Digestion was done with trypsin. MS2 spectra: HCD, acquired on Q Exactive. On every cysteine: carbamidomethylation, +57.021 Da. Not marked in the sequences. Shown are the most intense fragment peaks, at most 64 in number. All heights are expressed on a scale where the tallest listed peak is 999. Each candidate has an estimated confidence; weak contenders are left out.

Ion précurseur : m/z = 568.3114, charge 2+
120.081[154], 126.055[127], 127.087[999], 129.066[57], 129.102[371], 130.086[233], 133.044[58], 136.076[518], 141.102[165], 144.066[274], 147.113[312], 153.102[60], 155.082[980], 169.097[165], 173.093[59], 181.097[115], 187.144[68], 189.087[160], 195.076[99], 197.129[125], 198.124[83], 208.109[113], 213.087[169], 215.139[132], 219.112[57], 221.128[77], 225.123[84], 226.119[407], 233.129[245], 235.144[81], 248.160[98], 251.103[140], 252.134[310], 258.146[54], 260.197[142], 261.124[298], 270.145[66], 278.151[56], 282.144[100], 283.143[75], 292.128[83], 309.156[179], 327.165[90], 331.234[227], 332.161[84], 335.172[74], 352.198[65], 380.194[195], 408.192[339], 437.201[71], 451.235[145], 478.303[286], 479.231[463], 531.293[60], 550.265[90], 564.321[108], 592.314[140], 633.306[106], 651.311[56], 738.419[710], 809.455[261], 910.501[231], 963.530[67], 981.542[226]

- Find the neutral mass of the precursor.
  Subtract 1.00728 from the m/z and multiply the result by 2: 1134.608 Da.

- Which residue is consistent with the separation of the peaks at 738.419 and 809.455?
  They sit 71.036 apart, and that matches alanine (A) (residue mass 71.037).

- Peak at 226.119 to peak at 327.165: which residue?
  Peak-to-peak difference 101.046; matches threonine (T), residue mass 101.048.

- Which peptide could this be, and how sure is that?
  GPATAPYFALK
Chance of being right: 99%
Other candidates: n/a

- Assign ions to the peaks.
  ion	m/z
imm(F)	120.081
a2	127.087
y1-H2O	129.102
y1-NH3	130.086
imm(Y)	136.076
PA-CO internal	141.102
y1	147.113
b2	155.082
PA internal	169.097
AT internal	173.093
a3	198.124
b3-H2O	208.109
FA internal	219.112
b3	226.119
PY-CO internal	233.129
PAT-H2O internal	252.134
y2	260.197
PY internal	261.124
PAT internal	270.145
b4-H2O	309.156
b4	327.165
y3	331.234
APY internal	332.161
b5-H2O	380.194
PYF internal	408.192
y4	478.303
APYF internal	479.231
y10-NH3++	531.293
PYFAL internal	592.314
y6	738.419
y7	809.455
y8	910.501
y9-H2O	963.530
y9	981.542

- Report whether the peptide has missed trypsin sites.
  None.